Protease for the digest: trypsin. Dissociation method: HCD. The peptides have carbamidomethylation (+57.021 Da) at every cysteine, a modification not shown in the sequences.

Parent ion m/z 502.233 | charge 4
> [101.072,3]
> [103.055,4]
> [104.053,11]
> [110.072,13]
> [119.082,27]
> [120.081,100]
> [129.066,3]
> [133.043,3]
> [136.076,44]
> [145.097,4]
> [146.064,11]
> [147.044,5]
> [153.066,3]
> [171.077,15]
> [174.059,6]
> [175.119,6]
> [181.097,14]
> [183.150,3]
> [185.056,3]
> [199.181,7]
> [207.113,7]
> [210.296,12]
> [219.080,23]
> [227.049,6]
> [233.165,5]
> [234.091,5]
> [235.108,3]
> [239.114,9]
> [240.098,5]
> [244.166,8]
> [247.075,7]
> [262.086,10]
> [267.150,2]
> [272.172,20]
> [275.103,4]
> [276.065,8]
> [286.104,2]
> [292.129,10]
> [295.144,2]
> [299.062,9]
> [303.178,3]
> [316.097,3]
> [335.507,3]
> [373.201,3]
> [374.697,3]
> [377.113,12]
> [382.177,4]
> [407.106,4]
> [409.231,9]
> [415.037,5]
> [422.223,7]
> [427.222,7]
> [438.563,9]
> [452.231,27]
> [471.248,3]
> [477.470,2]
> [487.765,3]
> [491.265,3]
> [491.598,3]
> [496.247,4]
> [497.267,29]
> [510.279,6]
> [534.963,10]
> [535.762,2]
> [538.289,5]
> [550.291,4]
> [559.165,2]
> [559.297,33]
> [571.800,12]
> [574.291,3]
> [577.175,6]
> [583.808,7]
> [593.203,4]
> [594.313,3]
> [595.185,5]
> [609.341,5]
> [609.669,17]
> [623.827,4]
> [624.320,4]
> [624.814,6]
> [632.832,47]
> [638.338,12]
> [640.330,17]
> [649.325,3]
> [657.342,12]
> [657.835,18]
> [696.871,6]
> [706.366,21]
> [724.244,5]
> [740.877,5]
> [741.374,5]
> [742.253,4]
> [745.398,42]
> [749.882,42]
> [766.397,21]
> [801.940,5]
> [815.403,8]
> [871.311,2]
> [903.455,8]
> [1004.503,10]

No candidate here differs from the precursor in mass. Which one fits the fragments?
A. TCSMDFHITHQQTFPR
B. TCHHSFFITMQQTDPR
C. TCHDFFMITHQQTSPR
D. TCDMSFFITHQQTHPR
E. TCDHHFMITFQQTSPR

Candidate D, TCDMSFFITHQQTHPR. b and y ions matched to peaks: 9 for A, 3 for B, 4 for C, 22 for D and 5 for E.

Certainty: 99%
Matched peaks:
175.119 → y1+
272.172 → y2+
409.231 → y3+
510.279 → y4+
638.338 → y5+
766.397 → y6+
903.455 → y7+
452.231 → y7++
1004.503 → y8+
335.507 → y8+++
559.297 → y9++
373.201 → y9+++
632.832 → y10++
422.223 → y10+++
706.366 → y11++
471.248 → y11+++
749.882 → y12++
815.403 → y13++
262.086 → b2+
377.113 → b3+
595.185 → b5+
742.253 → b6+
374.697 → y6-H2O++
550.291 → y9-H2O++
623.827 → y10-H2O++
624.320 → y10-NH3++
740.877 → y12-H2O++
741.374 → y12-NH3++
577.175 → b5-H2O+
724.244 → b6-H2O+
871.311 → b7-H2O+
234.091 → a2+
207.113 → SF-CO internal
219.080 → MS internal
235.108 → SF internal
239.114 → TH internal
247.075 → DM internal
267.150 → FF-CO internal
276.065 → CD internal
295.144 → FF internal
382.177 → SFF internal
407.106 → CDM internal
101.072 → imm Q
104.053 → imm M
110.072 → imm H
120.081 → imm F
133.043 → imm C(cam)